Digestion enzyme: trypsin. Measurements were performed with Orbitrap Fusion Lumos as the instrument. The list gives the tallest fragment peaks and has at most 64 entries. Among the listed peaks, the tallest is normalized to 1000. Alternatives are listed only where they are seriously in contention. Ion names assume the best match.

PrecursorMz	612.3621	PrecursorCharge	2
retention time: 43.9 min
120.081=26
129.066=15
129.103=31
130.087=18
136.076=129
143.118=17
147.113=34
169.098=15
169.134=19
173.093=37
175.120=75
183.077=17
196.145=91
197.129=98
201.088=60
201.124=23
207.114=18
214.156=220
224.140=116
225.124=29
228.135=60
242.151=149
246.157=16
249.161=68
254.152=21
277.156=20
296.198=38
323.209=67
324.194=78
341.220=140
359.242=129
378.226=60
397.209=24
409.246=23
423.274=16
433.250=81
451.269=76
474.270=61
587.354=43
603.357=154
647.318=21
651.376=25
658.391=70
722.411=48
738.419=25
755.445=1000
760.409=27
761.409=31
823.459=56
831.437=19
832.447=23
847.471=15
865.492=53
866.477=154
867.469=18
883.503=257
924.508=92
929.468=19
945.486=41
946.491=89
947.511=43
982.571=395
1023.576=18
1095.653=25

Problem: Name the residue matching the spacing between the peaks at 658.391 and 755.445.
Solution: Gap of 97.054 observed, consistent with residue mass 97.053 for proline (P).

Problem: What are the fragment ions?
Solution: 169.098: int PA, 175.120: y1, 214.156: a2, 224.140: b2-H2O, 225.124: b2-NH3, 228.135: int VQ, 242.151: b2, 246.157: y2, 323.209: b3-H2O, 324.194: b3-NH3, 341.220: b3, 359.242: y3, 378.226: y7(2+), 397.209: int PAID, 433.250: y8-H2O(2+), 451.269: b4-H2O, 474.270: y4, 587.354: y5, 603.357: p-H2O(2+), 658.391: y6, 738.419: y7-NH3, 755.445: y7, 847.471: b8-H2O, 866.477: y8-NH3, 883.503: y8, 982.571: y9, 1095.653: y10

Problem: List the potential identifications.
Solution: QLVQPAIDLAR
ID confidence: confident

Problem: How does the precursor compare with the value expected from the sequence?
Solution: Since the calculated m/z is 612.3590, the error works out to +5.1 ppm.

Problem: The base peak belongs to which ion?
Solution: The ion y7 gives the peak at m/z 755.445; it corresponds to the last 7 residues (PAIDLAR), charge 1+.